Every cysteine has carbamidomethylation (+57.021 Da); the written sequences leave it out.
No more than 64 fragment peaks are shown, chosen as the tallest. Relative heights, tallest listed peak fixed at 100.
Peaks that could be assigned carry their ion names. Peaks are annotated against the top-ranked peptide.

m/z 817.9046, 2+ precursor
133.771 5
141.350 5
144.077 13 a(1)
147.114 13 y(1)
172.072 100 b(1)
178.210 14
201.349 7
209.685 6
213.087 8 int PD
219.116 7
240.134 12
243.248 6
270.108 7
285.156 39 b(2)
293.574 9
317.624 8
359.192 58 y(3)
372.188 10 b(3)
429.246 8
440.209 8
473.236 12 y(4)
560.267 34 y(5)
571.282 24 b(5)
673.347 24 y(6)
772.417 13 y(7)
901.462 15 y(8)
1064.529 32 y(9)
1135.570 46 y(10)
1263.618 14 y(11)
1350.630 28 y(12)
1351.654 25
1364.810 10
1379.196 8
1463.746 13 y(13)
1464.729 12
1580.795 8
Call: [+43.0058]-QISQAYEVLSNPDK
Confidence: 90%
Lower-ranked matches: none
Cleavages seen: 12 of 13
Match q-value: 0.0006
Neutral mass: 1633.795 Da
Order not shown by the fragments: P12-D13

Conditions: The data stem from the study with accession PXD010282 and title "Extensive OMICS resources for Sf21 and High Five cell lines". The study's record names Spodoptera frugiperda and Trichoplusia ni. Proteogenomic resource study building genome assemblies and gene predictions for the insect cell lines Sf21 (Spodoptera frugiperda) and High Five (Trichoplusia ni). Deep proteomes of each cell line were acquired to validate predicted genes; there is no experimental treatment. The sample: strain: High Five; material: cells; extract: tryptic peptides, high pH reversed-phase prefractionated; method: MaxQuant Andromeda peak list, HCD FTMS. Protease used: trypsin. The peak lists were processed by MaxQuant, which moves fragments of known charge to their 1+ m/z.